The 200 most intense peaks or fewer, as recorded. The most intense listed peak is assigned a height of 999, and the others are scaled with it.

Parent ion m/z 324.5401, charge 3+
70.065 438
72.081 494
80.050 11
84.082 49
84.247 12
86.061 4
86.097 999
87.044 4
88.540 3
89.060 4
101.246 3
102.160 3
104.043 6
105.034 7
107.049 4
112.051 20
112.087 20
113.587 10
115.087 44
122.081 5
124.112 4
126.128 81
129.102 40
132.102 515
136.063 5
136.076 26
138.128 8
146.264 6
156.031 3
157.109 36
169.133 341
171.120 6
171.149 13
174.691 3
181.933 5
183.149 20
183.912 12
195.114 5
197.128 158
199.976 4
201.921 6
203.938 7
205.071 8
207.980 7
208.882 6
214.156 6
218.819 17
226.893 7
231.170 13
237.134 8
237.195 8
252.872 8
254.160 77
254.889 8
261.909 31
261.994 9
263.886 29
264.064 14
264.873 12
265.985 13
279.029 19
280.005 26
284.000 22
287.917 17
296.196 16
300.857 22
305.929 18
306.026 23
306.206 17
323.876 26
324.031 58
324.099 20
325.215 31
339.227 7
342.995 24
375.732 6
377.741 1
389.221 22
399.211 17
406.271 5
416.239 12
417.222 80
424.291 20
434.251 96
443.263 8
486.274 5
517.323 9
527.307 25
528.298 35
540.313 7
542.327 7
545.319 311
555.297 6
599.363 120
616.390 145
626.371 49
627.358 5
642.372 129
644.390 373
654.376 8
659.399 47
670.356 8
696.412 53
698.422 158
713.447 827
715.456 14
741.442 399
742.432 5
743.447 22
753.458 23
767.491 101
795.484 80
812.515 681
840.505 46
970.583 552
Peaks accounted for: {"132.102": "y1", "231.170": "y2", "254.160": "b2", "417.222": "b3", "545.319": "b4", "642.372": "b5", "741.442": "b6", "840.505": "b7", "237.134": "b2-17", "399.211": "b3-18", "527.307": "b4-18", "528.298": "b4-17", "517.323": "a4", "713.447": "a6", "812.515": "a7", "169.133": "internal PV-28", "197.128": "internal PV", "296.196": "internal PVV", "389.221": "internal PYK", "424.291": "internal KPVV", "486.274": "internal PYKP", "70.065": "imm(P)", "72.081": "imm(V)", "84.082": "imm(K-17)", "86.097": "imm(L/I)", "112.087": "imm(R-17)", "136.076": "imm(Y)"}
Leading candidate: RPYKPVVL [firm]
Molecular formula: C47H78N12O10; Precursor error: +2.1 ppm; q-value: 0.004; Protein: Bifunctional arginine demethylase and lysyl-hydroxylase JMJD6 (JMJD6, Q6NYC1); Residues: 65-72

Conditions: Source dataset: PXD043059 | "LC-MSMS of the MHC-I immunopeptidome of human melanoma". The biological material was derived from Homo sapiens. Digestion protocol: none (no protease). Instrument = orbitrap.